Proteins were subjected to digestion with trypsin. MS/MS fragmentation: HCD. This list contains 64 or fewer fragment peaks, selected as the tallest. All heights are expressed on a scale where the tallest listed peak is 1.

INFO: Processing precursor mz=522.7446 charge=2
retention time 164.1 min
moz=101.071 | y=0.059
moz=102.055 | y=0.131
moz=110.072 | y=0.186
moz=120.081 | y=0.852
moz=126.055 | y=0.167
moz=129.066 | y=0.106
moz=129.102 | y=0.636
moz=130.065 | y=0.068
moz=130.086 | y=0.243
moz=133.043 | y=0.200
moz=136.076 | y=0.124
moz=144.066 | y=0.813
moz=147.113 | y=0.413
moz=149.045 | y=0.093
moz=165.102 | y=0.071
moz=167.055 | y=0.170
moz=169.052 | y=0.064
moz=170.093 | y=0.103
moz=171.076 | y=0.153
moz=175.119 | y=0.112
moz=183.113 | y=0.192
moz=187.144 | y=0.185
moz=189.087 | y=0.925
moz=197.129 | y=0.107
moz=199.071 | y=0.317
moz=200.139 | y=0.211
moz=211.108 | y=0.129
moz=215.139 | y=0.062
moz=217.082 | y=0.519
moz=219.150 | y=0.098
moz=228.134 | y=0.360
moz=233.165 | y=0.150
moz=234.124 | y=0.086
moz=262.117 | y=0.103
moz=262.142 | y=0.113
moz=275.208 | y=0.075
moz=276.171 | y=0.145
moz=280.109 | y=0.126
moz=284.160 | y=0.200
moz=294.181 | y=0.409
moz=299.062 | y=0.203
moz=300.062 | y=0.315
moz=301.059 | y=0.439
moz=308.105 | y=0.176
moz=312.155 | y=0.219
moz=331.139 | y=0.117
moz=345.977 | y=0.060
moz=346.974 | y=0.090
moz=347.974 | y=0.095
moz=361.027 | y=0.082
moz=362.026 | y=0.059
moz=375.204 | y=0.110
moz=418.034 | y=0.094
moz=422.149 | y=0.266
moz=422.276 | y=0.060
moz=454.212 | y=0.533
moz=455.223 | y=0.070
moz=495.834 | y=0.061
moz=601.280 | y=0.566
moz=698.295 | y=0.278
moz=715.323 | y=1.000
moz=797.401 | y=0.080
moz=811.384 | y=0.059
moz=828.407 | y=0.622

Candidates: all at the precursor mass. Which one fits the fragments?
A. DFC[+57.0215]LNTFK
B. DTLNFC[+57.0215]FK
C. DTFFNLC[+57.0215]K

It's B: DTLNFC[+57.0215]FK.

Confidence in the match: 0.99
Peak annotations: 715.32 = y5; 189.09 = a2; 120.08 = immonium F; 129.10 = y1-H2O; 828.41 = y6; 601.28 = y4; 454.21 = y3; 217.08 = b2; 147.11 = y1; 294.18 = y2; 228.13 = internal-LN; 199.07 = b2-H2O; 698.30 = y5-NH3; 422.15 = internal-NFC[+57.0215]; 130.09 = y1-NH3; 312.16 = b3-H2O; 200.14 = internal-LN-CO; 133.04 = immonium C(cam); 187.14 = internal-TL-CO; 308.11 = internal-FC[+57.0215]; 276.17 = y2-H2O; 280.11 = internal-FC[+57.0215]-CO; 375.20 = internal-LNF; 197.13 = internal-TL-H2O; 262.12 = internal-NF; 234.12 = internal-NF-CO; 215.14 = internal-TL; 811.38 = y6-NH3